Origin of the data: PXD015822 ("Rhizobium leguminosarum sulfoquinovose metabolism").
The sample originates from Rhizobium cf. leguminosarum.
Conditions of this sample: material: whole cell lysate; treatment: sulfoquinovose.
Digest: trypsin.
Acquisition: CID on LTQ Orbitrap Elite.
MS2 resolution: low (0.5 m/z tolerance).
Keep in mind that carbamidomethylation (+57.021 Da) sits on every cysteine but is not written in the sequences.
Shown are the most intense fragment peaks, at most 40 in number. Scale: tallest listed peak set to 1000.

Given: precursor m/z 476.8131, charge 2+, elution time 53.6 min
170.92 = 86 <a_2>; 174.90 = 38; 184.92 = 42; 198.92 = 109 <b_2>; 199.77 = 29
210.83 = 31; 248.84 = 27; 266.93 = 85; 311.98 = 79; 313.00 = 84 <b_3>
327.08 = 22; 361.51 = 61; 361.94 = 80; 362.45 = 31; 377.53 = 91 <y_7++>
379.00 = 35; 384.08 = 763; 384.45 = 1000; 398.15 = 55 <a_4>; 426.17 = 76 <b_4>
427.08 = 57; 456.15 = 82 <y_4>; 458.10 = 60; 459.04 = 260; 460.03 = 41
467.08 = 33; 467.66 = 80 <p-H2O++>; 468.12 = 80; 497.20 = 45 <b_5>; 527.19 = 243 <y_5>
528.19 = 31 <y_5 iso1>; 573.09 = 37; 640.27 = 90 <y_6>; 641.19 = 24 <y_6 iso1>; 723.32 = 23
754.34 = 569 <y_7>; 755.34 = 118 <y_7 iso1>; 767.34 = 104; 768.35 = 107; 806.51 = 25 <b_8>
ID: VVNLAPVLK (high)
Mods: none
Elemental formula: C45H81N11O11
Monoisotopic mass: 951.6117 Da